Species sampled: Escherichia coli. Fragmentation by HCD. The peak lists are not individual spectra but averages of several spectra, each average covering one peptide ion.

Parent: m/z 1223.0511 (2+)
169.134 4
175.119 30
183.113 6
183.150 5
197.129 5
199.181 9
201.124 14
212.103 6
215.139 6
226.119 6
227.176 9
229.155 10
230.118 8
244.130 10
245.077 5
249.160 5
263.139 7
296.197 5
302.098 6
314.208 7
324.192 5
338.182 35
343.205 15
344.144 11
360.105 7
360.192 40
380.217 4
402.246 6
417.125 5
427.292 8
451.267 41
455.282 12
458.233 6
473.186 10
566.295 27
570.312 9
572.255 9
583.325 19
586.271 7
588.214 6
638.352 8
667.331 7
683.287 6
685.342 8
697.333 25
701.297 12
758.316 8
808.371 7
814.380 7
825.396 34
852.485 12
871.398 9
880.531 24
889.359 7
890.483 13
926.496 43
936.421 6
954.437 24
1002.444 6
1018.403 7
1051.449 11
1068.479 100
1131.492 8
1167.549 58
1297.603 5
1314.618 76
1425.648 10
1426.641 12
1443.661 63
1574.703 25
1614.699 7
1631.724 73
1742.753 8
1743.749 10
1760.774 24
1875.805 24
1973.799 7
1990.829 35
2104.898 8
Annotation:
ion	m/z
y1	175.119
y2	338.182
y3	451.267
y4	566.295
y5	697.333
y6	825.396
y7	954.437
y8	1068.479
y9	1167.549
y10	1314.618
y11	1443.661
y12	1574.703
y13	1631.724
y14	1760.774
y15	1875.805
y16	1990.829
b5	570.312
b6	685.342
b7	814.380
b8	871.398
b9	1002.444
b10	1131.492
y6-NH3	808.371
y7-H2O	936.421
y8-NH3	1051.449
y10-NH3	1297.603
y11-H2O	1425.648
y11-NH3	1426.641
y13-NH3	1614.699
y14-H2O	1742.753
y14-NH3	1743.749
y16-NH3	1973.799
b3-H2O	324.192
b6-H2O	667.331
a2	201.124
a3	314.208
int LL-CO	199.181
int LL	227.176
int DE	245.077
int DEG	302.098
int LDD	344.144
int DDE	360.105
int DDEG	417.125
int LDDE	473.186
Assignment: IDLLDDEGMEFVNEQMDIYR
Confidence: firm, 99%
Molecular formula: C105H161N25O38S2
Intensity explained: 72%
Order taken from the database: I1-L4